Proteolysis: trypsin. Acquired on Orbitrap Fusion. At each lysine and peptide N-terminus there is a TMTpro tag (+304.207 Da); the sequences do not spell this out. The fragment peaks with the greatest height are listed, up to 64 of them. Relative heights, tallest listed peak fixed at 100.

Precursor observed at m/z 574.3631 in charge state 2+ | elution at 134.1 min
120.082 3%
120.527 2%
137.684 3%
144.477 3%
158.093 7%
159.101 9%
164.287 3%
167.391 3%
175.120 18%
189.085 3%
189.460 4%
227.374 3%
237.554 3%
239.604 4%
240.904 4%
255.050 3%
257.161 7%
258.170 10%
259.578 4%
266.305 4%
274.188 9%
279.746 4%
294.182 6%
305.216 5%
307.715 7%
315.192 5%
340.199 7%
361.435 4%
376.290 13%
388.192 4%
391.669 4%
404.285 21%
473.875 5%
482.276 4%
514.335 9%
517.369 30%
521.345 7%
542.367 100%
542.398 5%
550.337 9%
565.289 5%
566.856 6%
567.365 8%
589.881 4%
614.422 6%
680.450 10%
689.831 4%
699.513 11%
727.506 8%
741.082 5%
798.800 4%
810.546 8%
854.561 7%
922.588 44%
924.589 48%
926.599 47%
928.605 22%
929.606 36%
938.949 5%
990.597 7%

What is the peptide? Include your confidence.
- VLPIM[Oxidation]VR | 98%

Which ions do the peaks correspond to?
175.12 -> y(1), 274.19 -> y(2), 404.29 -> b(1), 517.37 -> b(2), 614.42 -> b(3), 727.51 -> b(4), 158.09 -> y(1)-NH3, 257.16 -> y(2)-NH3, 567.37 -> y(5)-CH4SO, 680.45 -> y(6)-CH4SO, 810.55 -> b(5)-CH4SO, 376.29 -> a(1), 699.51 -> a(4), 542.37 -> precursor-CH4SO++, 305.22 -> tag ion

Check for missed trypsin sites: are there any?
Zero.

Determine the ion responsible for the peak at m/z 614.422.
Peak at m/z 614.422, assigned b(3): the first 3 residues (VLP), charge 1+.